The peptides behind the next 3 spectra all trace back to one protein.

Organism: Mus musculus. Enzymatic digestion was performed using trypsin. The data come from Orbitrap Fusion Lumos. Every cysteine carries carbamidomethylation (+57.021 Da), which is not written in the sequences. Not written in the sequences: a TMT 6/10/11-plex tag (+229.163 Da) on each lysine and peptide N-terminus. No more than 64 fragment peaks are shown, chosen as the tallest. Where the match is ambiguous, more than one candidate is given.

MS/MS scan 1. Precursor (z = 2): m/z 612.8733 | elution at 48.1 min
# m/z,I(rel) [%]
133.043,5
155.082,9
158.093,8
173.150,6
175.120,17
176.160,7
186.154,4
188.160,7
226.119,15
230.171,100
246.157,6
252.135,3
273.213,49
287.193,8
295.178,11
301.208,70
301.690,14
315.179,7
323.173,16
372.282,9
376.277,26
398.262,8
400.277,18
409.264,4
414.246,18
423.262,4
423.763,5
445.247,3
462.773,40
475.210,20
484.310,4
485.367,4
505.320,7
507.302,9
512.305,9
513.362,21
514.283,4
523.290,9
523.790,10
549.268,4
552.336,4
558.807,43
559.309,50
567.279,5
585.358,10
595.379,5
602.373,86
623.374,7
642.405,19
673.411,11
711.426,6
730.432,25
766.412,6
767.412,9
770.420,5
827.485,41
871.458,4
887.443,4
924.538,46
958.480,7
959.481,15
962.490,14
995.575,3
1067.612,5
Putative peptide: APPGAPEK [confident]
Peak annotations: intact tag = 230.171 | y3 = 602.373 | b1 = 301.208 | a1 = 273.213 | y7 = 924.538 | y6 = 827.485 | y7 2+ = 462.773 | y1 = 376.277 | y5 = 730.432 | y6 2+ = 414.246 | int PPGA = 323.173 | int PGA = 226.119 | y4 = 673.411 | int PG = 155.082 | b2 = 398.262 | y2 = 505.320 | b5 = 623.374 | a5 = 595.379 | int PPGAPE = 549.268 | b4 = 552.336 | int PPG = 252.135

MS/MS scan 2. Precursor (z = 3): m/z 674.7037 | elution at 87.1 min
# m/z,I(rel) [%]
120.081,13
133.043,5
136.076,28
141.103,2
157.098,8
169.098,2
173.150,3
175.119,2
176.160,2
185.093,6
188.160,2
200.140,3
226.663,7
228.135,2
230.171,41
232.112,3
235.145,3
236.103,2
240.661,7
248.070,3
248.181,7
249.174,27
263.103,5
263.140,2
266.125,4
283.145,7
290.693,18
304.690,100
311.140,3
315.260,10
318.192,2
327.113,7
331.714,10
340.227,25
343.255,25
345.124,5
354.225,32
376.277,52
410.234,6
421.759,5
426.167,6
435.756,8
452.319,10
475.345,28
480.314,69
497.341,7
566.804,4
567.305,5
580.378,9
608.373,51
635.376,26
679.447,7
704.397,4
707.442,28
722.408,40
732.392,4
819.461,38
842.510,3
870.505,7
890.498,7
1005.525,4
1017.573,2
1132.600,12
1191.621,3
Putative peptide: LHQVYFDAPSCVK [confident]
Peak annotations: b3 2+ = 304.690 | b2 = 480.314 | y1 = 376.277 | b3 = 608.373 | intact tag = 230.171 | y4 = 722.408 | y5 = 819.461 | b4 2+ = 354.225 | imm Y = 136.076 | y2 = 475.345 | b4 = 707.442 | y3 = 635.376 | b1 = 343.255 | imm F = 120.081 | b7 = 1132.600 | a2 = 452.319 | a1 = 315.260 | a3 = 580.378 | b5 2+ = 435.756 | int PS-CO = 157.098 | y6 = 890.498 | b5 = 870.505 | int PSC-H2O = 327.113 | int YF-CO = 283.145 | b2 2+ = 240.661 | a4 = 679.447 | int PS = 185.093 | int YFD = 426.167 | y5 2+ = 410.234 | int FD = 263.103 | imm C(cam) = 133.043 | b7 2+ isotope = 567.305 | int PSC = 345.124 | b7 2+ = 566.804 | y7 = 1005.525 | int HQ = 266.125 | y4-H2O = 704.397 | int VY-CO = 235.145 | a5 = 842.510 | int YF = 311.140 | int QV-CO = 200.140 | int SC = 248.070 | int VY = 263.140 | int AP-CO = 141.103 | int QV = 228.135 | int AP = 169.098 | b6 = 1017.573 | y3 2+ = 318.192

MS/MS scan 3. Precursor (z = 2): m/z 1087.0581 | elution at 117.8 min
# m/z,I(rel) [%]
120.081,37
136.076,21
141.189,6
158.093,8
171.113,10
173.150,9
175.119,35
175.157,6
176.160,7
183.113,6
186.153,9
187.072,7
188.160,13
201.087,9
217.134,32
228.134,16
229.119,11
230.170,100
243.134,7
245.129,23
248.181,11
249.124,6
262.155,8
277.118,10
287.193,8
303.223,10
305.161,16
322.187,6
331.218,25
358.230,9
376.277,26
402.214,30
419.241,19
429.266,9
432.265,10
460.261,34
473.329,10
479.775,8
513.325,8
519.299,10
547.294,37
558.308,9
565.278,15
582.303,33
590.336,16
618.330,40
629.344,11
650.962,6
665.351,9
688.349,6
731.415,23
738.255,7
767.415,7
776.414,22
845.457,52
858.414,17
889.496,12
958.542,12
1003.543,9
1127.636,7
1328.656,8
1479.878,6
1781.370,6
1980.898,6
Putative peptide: TESALNIEVEFEYPFR [confident]
Peak annotations: intact tag = 230.170 | b6 = 845.457 | b4 = 618.330 | b3 = 547.294 | imm F = 120.081 | y1 = 175.119 | b2 = 460.261 | y4 = 582.303 | int PF-CO = 217.134 | y3-NH3 = 402.214 | b1 = 331.218 | int PF = 245.129 | b5 = 731.415 | imm Y = 136.076 | y3 = 419.241 | y6 = 858.414 | y2-NH3 = 305.161 | a4 = 590.336 | int LN = 228.134 | y4-NH3 = 565.278 | b7 = 958.542 | int EV = 229.119 | a3 = 519.299 | int EF = 277.118 | a1 = 303.223 | a2 = 432.265 | y10 = 1328.656 | y1-NH3 = 158.093 | int IE = 243.134 | int EF-CO = 249.124 | y2 = 322.187

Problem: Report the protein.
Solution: Synaptophysin (Syp, Q62277).

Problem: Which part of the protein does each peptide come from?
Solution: TESALNIEVEFEYPFR (61-76), LHQVYFDAPSCVK (77-89), APPGAPEK (236-243).

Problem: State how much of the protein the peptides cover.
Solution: They cover 37 of 314 residues (12%).